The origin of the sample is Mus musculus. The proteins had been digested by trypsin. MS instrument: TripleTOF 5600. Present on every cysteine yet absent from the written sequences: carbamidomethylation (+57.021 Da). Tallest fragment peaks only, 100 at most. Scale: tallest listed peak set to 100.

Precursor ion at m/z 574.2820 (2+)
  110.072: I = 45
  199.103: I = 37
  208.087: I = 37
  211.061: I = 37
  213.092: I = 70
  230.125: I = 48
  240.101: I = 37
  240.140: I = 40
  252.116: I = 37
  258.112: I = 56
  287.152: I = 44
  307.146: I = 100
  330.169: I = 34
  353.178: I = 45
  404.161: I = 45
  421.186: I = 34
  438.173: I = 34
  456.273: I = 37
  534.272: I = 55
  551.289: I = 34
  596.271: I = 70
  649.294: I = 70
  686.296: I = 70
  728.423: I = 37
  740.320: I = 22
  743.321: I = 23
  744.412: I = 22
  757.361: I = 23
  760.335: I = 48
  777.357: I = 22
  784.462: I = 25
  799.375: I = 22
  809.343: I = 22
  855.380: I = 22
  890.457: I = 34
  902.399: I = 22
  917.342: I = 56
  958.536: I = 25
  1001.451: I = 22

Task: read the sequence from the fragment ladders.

The precursor is at m/z 574.2820, its charge is 2+, and its neutral mass is 1146.549 Da.

y series, C-terminal end first, starting from the mass of water plus a proton (19.018):
y2 307.146: +288.128 = a mass that would fit C(+57.02) + K
y3 421.186: +114.040 = N
y4 534.272: +113.086 = L/I
y5 649.294: +115.022 = D
y6 777.357: +128.063 = Q
y7 890.457: +113.100 = L/I
Subtracting the last y ion from MH+: 257.10 = a mass that would fit A + W, or C(+57.02) + P, or E + Q

Start at 1.007 (a proton) and follow the b series from the N-terminus:
b2 258.112: +257.105 = a mass that would fit A + W, or E + Q
b ion 1001.451: +743.339 = a gap of unknown composition
MH+ minus water minus the last b ion: 128.10 = K

Joining the ladders at b 1001.451 and y 307.146: 160.03 = C(+57.02)

What the steps support is <gap 257.105>LQDLNCK; they leave the rest open. Mass does not tell L from I, so L stands for either.

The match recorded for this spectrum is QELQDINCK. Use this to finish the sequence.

The gap of 257.105 is QE, calculated 257.101.
The peptide's calculated mass is 1146.534 Da.

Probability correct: 90%
Assignments: 240.10 b2-18 | 258.11 b2 | 307.15 y2 | 353.18 b3-18 | 404.16 y3-17 | 421.19 y3 | 534.27 y4 | 596.27 b5-18 | 649.29 y5 | 760.34 y6-17 | 777.36 y6 | 890.46 y7 | 1001.45 b8